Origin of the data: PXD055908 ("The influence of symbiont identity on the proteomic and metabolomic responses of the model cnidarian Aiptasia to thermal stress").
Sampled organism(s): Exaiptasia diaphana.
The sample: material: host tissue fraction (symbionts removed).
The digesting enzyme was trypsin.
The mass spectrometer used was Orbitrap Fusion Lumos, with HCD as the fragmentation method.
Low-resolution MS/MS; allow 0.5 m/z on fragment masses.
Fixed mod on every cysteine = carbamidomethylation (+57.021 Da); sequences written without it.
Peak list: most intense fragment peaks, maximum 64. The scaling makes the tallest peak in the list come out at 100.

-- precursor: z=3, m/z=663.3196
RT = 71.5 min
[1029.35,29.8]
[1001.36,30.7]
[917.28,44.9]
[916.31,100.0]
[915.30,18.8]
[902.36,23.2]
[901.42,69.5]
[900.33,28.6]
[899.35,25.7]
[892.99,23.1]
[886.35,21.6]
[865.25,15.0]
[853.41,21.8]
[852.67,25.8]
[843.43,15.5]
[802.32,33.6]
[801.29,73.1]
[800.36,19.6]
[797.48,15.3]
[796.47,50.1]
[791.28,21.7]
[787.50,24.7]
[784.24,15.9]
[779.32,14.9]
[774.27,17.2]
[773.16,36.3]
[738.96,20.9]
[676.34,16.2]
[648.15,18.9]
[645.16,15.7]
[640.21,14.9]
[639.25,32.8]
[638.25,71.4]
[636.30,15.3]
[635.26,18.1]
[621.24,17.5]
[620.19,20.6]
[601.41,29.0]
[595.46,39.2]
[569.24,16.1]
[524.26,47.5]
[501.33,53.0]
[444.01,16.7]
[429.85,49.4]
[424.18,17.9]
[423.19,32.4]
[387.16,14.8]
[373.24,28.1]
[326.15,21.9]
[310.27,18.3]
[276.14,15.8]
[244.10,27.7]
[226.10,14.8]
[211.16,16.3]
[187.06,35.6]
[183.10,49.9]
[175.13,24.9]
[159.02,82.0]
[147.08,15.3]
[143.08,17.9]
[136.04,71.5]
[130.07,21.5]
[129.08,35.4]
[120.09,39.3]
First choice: DAPIDKDGFLDYNTFTR (confidence 0.99)
Mods: none | Theoretical neutral mass: 1986.9323 Da | Precursor error: +2.3 ppm | Intensity explained: 50% | Bonds covered: 12 of 16 | Protein: EF-hand domain-containing protein (A0A913XCP3) | Protein's organism: Exaiptasia diaphana | Neutral mass: 1986.937 Da
Peak identities:
imm(F) 120.09
imm(Y) 136.04
a2+ 159.02
y1+ 175.13
b2+ 187.06
y2+ 276.14
y3+ 423.19
y4+ 524.26
y15+++ 601.41
y5+ 638.25
y5+ isotope 639.25
y12++ 738.96
y6-NH3+ 784.24
y13++ 796.47
y6+ 801.29
y6+ isotope 802.32
y14++ 853.41
y7-NH3+ 899.35
y15++ 901.42
y7+ 916.31
y7+ isotope 917.28
y8+ 1029.35